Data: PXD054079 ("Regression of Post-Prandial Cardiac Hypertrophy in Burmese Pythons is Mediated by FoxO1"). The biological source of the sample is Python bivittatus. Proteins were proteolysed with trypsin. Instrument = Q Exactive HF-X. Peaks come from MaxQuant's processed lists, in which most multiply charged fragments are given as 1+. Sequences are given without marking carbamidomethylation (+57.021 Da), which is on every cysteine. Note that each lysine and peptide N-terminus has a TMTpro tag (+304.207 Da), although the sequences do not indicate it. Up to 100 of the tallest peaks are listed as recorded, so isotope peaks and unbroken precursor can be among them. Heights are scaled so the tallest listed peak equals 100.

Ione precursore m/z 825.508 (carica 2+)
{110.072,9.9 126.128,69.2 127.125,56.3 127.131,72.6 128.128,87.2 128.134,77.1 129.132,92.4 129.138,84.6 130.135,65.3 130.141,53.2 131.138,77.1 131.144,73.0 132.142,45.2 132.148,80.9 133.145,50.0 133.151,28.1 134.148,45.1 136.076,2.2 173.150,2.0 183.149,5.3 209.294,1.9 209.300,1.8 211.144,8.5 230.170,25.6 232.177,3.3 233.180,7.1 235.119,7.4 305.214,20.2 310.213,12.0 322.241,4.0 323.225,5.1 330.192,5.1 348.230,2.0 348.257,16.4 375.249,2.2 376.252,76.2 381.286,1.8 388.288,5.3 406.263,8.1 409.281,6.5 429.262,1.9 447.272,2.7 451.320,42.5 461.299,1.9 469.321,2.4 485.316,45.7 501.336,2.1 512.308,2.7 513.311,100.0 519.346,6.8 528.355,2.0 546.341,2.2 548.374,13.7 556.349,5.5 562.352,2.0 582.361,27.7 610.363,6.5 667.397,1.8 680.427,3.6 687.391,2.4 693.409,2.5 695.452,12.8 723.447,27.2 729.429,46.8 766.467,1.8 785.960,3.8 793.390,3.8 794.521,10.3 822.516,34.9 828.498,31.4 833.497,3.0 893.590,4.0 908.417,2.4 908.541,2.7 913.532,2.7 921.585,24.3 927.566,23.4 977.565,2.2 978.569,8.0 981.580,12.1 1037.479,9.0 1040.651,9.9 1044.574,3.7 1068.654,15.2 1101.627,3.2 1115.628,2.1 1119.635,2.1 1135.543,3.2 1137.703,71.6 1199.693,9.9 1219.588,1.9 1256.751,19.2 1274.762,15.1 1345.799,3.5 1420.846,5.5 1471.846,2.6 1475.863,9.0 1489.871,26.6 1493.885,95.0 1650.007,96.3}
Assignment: AHPIVVFMK
Confidence in the match: 0.99
Also possible: none found
Molecular formula: C66[13C]14H130N14[15N]4O16S
Matched intensity: 84%
Order taken from the database: none
Matched peaks: 110.072: imm. H, 126.128: tag reporter, 127.125: tag reporter, 127.131: tag reporter, 128.128: tag reporter, 128.134: tag reporter, 129.132: tag reporter, 129.138: tag reporter, 130.135: tag reporter, 130.141: tag reporter, 131.138: tag reporter, 131.144: tag reporter, 132.142: tag reporter, 132.148: tag reporter, 133.145: tag reporter, 133.151: tag reporter, 134.148: tag reporter, 183.149: PI-CO internal, 211.144: PI internal, 235.119: HP internal, 305.214: intact tag, 310.213: PIV internal, 348.257: a1+, 376.252: b1+, 409.281: PIVV internal, 447.272: HPIV internal, 451.320: y1+, 461.299: b6++, 485.316: a2+, 513.311: b2+, 556.349: PIVVF internal, 582.361: y2+, 610.363: b3+, 687.391: PIVVFM internal, 695.452: a4+, 723.447: b4+, 729.429: y3+, 794.521: a5+, 822.516: b5+, 828.498: y4+, 893.590: a6+, 921.585: b6+, 927.566: y5+, 1040.651: y6+, 1068.654: b7+, 1137.703: y7+, 1199.693: b8+, 1274.762: y8+, 1650.007: prec+